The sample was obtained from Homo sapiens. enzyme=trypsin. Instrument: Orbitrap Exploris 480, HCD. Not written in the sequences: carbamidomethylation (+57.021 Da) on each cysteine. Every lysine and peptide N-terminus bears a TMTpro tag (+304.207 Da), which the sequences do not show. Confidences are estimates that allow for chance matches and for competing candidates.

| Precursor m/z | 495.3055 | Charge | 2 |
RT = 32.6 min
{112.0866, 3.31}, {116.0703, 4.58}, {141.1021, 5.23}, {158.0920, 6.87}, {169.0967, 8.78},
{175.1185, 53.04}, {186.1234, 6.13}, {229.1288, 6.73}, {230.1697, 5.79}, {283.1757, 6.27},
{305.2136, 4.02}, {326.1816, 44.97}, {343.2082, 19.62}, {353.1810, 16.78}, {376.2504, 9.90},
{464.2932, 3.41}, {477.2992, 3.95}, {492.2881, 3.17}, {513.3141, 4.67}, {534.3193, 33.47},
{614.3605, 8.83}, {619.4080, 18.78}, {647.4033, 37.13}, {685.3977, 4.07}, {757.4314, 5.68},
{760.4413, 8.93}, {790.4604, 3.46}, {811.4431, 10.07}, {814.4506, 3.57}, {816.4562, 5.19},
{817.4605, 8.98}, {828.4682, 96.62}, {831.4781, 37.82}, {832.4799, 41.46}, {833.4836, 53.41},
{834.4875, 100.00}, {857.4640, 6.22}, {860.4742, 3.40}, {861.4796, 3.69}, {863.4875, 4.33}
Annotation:
175.1185: y1 +R
343.2082: y3 +PA
513.3141: y5 +GI
614.3605: y6 +T
376.2504: b1 +A
477.2992: b2 +T
534.3193: b3 +G
647.4033: b4 +I
158.0920: y1-NH3
229.1288: y2-NH3
326.1816: y3-NH3
619.4080: a4
112.0866: imm R-NH3
305.2136: tag ion
ID: ATGIPAR 98%
Mods: only the fixed ones
Formula: C37[13C]7H77N11[15N]2O12
Calculated monoisotopic mass: 988.5990 Da
Share of listed intensity explained: 36%
Backbone bonds with an ion: 5 of 6
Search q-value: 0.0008
Measured neutral mass: 988.596 Da